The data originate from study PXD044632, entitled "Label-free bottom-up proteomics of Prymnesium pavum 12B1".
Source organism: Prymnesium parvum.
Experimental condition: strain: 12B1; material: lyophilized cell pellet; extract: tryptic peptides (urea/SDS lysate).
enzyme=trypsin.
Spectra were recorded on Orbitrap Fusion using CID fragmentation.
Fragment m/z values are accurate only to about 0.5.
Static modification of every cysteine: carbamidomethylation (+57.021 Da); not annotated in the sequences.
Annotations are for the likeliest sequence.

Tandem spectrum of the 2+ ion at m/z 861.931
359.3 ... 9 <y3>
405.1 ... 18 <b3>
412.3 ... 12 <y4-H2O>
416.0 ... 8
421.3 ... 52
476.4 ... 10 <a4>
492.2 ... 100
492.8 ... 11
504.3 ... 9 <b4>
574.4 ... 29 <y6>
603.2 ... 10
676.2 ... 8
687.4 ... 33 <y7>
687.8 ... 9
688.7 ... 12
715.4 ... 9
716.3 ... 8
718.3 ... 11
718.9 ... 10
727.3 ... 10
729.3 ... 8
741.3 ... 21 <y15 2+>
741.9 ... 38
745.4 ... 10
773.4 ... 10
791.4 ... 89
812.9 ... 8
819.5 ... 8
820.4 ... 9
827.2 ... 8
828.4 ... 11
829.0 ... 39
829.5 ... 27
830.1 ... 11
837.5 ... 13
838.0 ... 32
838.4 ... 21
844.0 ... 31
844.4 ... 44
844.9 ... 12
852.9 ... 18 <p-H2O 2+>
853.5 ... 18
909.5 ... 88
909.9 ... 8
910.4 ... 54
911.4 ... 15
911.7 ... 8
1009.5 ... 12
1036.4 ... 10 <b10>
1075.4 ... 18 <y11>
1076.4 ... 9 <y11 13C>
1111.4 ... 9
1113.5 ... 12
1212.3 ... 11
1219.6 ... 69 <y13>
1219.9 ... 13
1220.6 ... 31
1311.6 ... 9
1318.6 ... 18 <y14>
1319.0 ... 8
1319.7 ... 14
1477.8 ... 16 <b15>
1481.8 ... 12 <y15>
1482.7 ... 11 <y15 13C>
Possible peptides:
1. LQYVGSTDGDLSGAIAR | almost certain, 99%
Mods: none; Molecular formula: C73H119N21O27; Theoretical neutral mass: 1721.8584 Da; Intensity explained: 24%; Backbone bonds with an ion: 8 of 16; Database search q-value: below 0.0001; Protein match: Uncharacterized protein (AB1Y20_012243, A0AB34IP83); Measured neutral mass: 1721.847 Da